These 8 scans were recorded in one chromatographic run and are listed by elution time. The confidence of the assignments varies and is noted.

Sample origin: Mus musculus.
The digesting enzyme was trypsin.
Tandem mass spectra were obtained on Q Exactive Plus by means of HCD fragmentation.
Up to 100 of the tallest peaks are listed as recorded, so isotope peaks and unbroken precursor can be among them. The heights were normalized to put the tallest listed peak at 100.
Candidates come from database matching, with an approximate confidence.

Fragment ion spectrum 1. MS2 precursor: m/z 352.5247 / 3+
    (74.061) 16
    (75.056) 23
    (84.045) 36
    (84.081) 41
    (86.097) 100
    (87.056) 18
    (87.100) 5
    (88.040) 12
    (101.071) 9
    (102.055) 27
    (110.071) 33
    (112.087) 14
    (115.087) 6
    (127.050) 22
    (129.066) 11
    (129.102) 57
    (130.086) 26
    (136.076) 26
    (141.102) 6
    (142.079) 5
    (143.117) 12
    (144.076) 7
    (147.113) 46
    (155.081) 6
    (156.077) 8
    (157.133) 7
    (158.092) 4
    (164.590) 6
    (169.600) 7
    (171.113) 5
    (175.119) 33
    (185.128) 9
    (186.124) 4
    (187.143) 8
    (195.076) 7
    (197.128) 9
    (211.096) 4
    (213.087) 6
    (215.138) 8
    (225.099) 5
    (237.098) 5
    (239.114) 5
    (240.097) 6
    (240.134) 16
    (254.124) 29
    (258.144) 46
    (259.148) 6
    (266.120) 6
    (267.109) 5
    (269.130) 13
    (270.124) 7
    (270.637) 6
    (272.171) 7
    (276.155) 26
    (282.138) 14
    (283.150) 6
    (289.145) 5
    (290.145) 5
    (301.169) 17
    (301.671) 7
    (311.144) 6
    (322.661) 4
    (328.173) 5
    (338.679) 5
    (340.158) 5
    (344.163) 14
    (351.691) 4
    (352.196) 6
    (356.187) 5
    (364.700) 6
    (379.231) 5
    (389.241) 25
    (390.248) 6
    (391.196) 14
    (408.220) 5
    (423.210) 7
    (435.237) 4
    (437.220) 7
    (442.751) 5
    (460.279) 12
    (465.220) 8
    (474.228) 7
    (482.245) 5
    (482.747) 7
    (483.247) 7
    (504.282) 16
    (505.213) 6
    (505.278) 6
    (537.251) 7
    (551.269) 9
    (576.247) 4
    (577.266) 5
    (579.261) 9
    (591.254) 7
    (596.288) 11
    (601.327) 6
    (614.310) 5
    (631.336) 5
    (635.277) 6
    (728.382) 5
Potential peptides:
1) (cam)-NRPGNALEK 90%
Annotated peaks: {"147.113": "y1", "74.061": "y1++", "276.155": "y2", "389.241": "y3", "460.279": "y4", "631.336": "y6", "364.700": "y7++", "442.751": "y8++", "328.173": "b2", "164.590": "b2++", "482.245": "b4", "596.288": "b5", "129.102": "y1-H2O", "130.086": "y1-NH3", "258.144": "y2-H2O", "614.310": "y6-NH3", "356.187": "y7-NH3++", "311.144": "b2-NH3", "156.077": "b2-NH3++", "465.220": "b4-NH3", "579.261": "b5-NH3", "144.076": "a1", "84.045": "E-H2O immonium", "84.081": "K-NH3 immonium", "86.097": "L/I immonium", "87.056": "N immonium", "102.055": "E immonium", "112.087": "R-NH3 immonium", "87.100": "L/I immonium 13C", "259.148": "y2-H2O 13C", "390.248": "y3 13C"}

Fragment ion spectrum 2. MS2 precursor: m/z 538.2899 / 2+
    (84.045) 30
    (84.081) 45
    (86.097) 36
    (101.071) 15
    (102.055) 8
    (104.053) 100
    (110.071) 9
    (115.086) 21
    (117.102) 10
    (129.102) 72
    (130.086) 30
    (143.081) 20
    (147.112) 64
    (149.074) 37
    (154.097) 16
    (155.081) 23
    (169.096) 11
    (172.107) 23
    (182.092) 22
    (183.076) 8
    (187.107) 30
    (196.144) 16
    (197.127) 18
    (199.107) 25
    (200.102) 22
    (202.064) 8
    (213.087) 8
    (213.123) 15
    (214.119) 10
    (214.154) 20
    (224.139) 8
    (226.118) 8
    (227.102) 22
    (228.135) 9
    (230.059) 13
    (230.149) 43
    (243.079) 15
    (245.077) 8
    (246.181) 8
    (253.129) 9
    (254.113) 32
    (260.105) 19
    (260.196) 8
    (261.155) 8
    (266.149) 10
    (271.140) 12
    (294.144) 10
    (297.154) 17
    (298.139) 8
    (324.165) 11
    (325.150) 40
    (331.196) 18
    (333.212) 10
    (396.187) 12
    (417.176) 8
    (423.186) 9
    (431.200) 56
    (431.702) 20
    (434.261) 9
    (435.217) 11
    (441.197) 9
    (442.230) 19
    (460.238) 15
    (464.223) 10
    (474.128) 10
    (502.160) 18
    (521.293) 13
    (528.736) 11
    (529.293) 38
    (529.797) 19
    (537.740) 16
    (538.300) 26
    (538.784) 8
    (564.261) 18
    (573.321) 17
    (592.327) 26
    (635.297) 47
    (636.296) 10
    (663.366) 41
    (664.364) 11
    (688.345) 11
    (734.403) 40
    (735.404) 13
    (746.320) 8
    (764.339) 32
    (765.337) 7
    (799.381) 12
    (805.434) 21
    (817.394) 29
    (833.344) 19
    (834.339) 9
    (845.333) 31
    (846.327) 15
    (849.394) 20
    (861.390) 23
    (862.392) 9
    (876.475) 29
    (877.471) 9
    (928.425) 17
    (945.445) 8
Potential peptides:
1) QAAAAAASTSVK 99%
Annotated peaks: {"147.112": "y1", "246.181": "y2", "333.212": "y3", "434.261": "y4", "521.293": "y5", "592.327": "y6", "663.366": "y7", "734.403": "y8", "805.434": "y9", "876.475": "y10", "200.102": "b2", "271.140": "b3", "129.102": "y1-H2O", "130.086": "y1-NH3", "182.092": "b2-H2O", "183.076": "b2-NH3", "253.129": "b3-H2O", "254.113": "b3-NH3", "324.165": "b4-H2O", "325.150": "b4-NH3", "396.187": "b5-NH3", "101.071": "a1", "172.107": "a2", "214.119": "int(AAA)", "84.045": "Q-NH3 immonium", "84.081": "K-NH3 immonium", "664.364": "y7 13C", "735.404": "y8 13C", "877.471": "y10 13C"}

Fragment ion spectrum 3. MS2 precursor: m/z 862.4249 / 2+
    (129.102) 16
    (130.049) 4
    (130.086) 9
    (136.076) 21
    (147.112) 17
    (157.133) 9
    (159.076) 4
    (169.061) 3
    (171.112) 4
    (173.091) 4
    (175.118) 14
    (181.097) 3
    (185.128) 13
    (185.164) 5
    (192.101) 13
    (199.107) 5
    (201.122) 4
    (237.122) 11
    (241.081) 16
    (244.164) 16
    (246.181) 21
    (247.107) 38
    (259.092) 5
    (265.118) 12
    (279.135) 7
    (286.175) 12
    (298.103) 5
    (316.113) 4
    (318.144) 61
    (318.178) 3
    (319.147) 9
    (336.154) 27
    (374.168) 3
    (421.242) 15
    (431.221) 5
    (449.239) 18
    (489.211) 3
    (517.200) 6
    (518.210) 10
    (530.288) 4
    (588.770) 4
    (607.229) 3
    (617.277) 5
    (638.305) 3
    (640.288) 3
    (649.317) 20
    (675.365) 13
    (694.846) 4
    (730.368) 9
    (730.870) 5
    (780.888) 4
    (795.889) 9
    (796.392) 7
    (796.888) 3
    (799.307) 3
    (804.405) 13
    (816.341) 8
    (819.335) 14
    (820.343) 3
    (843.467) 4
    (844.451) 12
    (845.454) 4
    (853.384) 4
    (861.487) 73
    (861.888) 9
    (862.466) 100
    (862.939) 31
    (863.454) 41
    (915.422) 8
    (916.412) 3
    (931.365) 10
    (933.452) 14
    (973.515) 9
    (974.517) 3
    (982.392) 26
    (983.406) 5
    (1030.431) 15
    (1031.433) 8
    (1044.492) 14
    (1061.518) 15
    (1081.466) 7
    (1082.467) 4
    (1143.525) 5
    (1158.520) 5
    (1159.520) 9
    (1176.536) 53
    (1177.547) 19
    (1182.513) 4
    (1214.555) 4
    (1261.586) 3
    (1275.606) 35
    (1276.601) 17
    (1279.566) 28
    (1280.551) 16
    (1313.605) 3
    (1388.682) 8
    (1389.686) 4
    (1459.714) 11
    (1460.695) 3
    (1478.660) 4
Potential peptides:
1) YTALVDQEEK(cam)EDVK 60%
2) YTALVDQEEKE(cam)DVK 10%
Same sequence; the site is what is uncertain.
Annotated peaks for the leading candidate: {"147.112": "y1", "246.181": "y2", "675.365": "y5", "804.405": "y6", "933.452": "y7", "1061.518": "y8", "1176.536": "y9", "588.770": "y9++", "1275.606": "y10", "638.305": "y10++", "1388.682": "y11", "694.846": "y11++", "1459.714": "y12", "730.368": "y12++", "780.888": "y13++", "265.118": "b2", "336.154": "b3", "449.239": "b4", "1478.660": "b12", "129.102": "y1-H2O", "130.086": "y1-NH3", "916.412": "y7-NH3", "1044.492": "y8-NH3", "1158.520": "y9-H2O", "1159.520": "y9-NH3", "247.107": "b2-H2O", "318.144": "b3-H2O", "237.122": "a2", "421.242": "a4", "157.133": "int(AL-CO)", "173.091": "int(TA)", "185.128": "int(AL)", "241.081": "int(EE-H2O)", "259.092": "int(EE)", "286.175": "int(TAL)", "136.076": "Y immonium", "319.147": "b3-H2O 13C", "730.870": "y12++ 13C", "1177.547": "y9 13C", "1276.601": "y10 13C", "1389.686": "y11 13C"}

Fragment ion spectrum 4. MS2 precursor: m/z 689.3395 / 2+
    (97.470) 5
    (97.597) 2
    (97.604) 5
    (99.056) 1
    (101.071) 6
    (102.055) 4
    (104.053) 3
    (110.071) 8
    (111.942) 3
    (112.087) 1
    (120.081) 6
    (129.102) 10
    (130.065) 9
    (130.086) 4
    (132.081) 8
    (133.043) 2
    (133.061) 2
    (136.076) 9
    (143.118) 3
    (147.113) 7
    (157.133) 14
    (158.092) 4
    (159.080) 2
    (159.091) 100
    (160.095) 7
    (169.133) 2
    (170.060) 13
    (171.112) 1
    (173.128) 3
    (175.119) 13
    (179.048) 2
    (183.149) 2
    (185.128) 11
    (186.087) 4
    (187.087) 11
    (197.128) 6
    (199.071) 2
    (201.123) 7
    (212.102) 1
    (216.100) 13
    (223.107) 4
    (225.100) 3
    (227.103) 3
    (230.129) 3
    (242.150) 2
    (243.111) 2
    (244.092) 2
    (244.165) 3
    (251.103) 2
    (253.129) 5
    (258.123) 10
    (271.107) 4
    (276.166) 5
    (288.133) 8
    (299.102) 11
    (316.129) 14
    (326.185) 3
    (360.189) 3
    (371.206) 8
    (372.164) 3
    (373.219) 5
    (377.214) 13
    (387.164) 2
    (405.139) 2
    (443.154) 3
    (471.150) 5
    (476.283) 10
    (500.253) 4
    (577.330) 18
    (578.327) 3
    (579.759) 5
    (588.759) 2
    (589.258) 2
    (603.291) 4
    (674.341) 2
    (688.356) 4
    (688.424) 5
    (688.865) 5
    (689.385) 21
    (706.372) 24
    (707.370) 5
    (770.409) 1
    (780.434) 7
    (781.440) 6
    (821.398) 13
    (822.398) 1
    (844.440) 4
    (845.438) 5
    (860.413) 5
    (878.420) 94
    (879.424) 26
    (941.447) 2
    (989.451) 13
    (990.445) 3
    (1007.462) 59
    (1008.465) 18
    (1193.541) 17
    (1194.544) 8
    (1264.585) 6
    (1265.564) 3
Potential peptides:
1) LAWEGN(deam)ETVTTR 99%
Annotated peaks: {"175.119": "y1", "276.166": "y2", "377.214": "y3", "476.283": "y4", "577.330": "y5", "706.372": "y6", "821.398": "y7", "878.420": "y8", "1007.462": "y9", "1193.541": "y10", "1264.585": "y11", "185.128": "b2", "371.206": "b3", "500.253": "b4", "158.092": "y1-NH3", "360.189": "y3-NH3", "860.413": "y8-H2O", "989.451": "y9-H2O", "588.759": "y10-NH3++", "157.133": "a2", "173.128": "int(TV-CO)", "201.123": "int(TV)", "230.129": "int(AW-CO)", "258.123": "int(AW)", "288.133": "int(WE-CO)", "316.129": "int(WE)", "387.164": "int(AWE)", "102.055": "E immonium", "112.087": "R-NH3 immonium", "159.091": "W immonium", "160.095": "W immonium 13C", "589.258": "y10-NH3++ 13C", "707.370": "y6 13C", "822.398": "y7 13C", "879.424": "y8 13C", "1008.465": "y9 13C", "1194.544": "y10 13C"}

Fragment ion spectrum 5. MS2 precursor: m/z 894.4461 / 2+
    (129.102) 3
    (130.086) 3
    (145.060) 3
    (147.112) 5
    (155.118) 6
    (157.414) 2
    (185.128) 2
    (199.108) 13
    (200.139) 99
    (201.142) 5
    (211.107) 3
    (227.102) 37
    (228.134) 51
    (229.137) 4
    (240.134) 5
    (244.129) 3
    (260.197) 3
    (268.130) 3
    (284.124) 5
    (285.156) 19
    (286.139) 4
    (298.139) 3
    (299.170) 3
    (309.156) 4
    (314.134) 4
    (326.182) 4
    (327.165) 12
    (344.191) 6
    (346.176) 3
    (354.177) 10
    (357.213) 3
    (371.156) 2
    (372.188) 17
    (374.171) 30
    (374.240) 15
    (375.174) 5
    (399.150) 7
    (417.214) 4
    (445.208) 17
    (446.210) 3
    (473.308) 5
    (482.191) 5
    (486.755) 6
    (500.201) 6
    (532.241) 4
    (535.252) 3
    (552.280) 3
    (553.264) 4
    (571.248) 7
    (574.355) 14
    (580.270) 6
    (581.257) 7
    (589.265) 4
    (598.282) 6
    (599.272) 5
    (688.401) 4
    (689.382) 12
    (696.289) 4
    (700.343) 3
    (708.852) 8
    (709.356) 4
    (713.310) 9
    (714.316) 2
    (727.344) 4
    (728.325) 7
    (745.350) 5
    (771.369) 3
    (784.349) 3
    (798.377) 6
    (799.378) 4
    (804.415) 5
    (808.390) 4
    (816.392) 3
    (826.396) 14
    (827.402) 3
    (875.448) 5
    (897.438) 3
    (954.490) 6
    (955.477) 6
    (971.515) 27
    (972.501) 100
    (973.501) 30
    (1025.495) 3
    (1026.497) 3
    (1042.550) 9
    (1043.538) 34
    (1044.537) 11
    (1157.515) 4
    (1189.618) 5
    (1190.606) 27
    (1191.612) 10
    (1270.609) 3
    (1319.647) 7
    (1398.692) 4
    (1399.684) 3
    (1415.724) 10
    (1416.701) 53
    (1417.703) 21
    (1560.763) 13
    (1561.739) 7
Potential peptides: no reliable match

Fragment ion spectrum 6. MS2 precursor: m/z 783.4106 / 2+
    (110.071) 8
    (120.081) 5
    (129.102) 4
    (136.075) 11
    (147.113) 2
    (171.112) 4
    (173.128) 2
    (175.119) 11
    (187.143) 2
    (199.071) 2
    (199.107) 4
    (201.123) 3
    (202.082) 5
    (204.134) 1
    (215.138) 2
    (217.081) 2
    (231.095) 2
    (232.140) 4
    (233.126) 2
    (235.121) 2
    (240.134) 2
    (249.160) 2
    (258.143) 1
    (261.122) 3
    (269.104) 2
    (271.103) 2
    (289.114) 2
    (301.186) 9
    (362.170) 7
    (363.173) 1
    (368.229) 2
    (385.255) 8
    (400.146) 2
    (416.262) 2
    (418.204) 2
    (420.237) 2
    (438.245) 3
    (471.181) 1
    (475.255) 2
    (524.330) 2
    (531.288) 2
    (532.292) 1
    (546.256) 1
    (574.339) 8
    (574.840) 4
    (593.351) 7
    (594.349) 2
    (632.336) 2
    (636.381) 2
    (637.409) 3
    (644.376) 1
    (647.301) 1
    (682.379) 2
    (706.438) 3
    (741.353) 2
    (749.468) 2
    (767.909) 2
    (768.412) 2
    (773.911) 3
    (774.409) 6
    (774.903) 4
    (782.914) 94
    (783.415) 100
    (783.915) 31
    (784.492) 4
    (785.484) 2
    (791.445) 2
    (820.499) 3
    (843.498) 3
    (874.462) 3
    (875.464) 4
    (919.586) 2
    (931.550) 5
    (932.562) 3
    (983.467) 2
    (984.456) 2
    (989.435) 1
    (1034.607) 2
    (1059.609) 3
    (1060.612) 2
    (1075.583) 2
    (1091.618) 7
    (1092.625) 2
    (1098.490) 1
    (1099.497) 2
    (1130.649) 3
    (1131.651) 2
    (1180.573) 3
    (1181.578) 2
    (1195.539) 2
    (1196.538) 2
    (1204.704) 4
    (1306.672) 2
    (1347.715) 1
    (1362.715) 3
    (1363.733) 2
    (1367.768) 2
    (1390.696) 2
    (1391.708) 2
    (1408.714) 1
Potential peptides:
1) SNSEAQFFLRPLR isolated at M+1 65%
Annotated peaks: {"175.119": "y1", "385.255": "y3", "574.339": "y9++", "682.379": "y11++", "202.082": "b2", "289.114": "b3", "1180.573": "b10", "1390.696": "b12", "368.229": "y3-NH3", "524.330": "y4-NH3", "637.409": "y5-NH3", "931.550": "y7-NH3", "1059.609": "y8-NH3", "1130.649": "y9-NH3", "271.103": "b3-H2O", "400.146": "b4-H2O", "471.181": "b5-H2O", "1362.715": "a12", "773.911": "precursor-H2O++", "782.914": "precursor++", "120.081": "F immonium", "574.840": "y9++ 13C", "774.409": "precursor-H2O++ 13C", "783.415": "precursor++ 13C", "783.915": "precursor++ 13C2", "932.562": "y7-NH3 13C", "1060.612": "y8-NH3 13C", "1131.651": "y9-NH3 13C", "1181.578": "b10 13C", "1391.708": "b12 13C"}

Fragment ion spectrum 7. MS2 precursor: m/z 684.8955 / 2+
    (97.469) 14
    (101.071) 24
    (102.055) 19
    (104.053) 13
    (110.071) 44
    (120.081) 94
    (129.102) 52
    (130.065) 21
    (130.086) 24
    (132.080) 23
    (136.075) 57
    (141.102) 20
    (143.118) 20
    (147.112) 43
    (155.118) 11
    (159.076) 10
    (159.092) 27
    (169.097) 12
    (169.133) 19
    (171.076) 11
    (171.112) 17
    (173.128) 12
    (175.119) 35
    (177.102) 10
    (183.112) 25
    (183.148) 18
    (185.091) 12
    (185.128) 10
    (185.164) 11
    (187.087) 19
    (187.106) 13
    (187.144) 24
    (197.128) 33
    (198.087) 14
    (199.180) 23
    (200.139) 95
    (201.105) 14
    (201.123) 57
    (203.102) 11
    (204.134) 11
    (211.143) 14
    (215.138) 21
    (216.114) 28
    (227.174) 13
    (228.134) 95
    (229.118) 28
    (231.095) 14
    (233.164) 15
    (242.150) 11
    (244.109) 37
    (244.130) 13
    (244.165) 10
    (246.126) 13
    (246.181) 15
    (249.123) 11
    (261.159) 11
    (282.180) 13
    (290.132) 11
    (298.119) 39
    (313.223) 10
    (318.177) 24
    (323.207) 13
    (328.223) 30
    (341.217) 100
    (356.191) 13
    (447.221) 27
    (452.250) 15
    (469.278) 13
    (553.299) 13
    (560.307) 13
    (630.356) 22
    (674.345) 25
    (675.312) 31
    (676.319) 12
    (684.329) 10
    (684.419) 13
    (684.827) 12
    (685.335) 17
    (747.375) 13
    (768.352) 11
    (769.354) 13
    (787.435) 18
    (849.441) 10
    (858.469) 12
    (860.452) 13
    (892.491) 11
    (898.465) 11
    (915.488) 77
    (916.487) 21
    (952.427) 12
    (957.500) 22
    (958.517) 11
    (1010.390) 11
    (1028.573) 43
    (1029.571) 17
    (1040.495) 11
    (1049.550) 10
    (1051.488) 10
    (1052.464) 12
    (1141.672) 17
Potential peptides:
1) NLLIGAINIENGK 99%
Annotated peaks: {"147.112": "y1", "204.134": "y2", "318.177": "y3", "447.221": "y4", "560.307": "y5", "674.345": "y6", "787.435": "y7", "858.469": "y8", "915.488": "y9", "1028.573": "y10", "1141.672": "y11", "228.134": "b2", "341.217": "b3", "129.102": "y1-H2O", "130.086": "y1-NH3", "187.106": "y2-NH3", "898.465": "y9-NH3", "323.207": "b3-H2O", "200.139": "a2", "313.223": "a3", "242.150": "int(IGA)", "356.191": "int(GAIN)", "102.055": "E immonium", "916.487": "y9 13C", "1029.571": "y10 13C"}

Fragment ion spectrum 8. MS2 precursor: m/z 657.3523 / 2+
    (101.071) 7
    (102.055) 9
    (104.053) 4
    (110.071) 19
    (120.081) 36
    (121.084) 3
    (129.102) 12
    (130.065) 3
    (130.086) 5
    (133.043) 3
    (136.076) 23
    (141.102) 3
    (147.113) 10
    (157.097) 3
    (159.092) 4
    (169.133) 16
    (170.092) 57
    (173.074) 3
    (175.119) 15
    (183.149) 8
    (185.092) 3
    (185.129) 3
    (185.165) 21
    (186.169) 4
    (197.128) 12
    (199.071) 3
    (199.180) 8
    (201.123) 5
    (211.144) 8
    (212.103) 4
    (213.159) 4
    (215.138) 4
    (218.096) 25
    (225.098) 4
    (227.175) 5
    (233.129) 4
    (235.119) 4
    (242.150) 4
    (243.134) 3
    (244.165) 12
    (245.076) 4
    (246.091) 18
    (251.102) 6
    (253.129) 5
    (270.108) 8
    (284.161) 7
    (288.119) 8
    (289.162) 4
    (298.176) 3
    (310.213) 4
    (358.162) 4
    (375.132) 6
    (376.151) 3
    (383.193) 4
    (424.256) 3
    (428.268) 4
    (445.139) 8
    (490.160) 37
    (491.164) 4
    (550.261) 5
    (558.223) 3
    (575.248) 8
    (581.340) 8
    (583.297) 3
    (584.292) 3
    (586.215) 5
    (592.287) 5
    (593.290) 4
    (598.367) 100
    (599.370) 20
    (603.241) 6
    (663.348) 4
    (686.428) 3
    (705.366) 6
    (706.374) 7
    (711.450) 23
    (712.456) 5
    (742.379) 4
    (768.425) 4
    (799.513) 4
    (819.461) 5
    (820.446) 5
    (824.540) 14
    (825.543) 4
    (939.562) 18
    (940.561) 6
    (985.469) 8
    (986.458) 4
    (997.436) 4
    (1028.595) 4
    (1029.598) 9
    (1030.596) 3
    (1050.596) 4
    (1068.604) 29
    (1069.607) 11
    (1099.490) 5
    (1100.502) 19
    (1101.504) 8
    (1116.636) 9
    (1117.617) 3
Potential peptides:
1) (cam)-GMEDLIPLVNR 70%
Annotated peaks: {"175.119": "y1", "289.162": "y2", "598.367": "y5", "711.450": "y6", "824.540": "y7", "939.562": "y8", "1068.604": "y9", "246.091": "b2", "375.132": "b3", "490.160": "b4", "603.241": "b5", "581.340": "y5-NH3", "1050.596": "y9-H2O", "218.096": "a2", "575.248": "a5", "310.213": "int(PLV)", "358.162": "int(EDL)", "424.256": "int(PLVN)", "102.055": "E immonium", "104.053": "M immonium", "491.164": "b4 13C", "599.370": "y5 13C", "712.456": "y6 13C", "825.543": "y7 13C", "940.561": "y8 13C", "1069.607": "y9 13C"}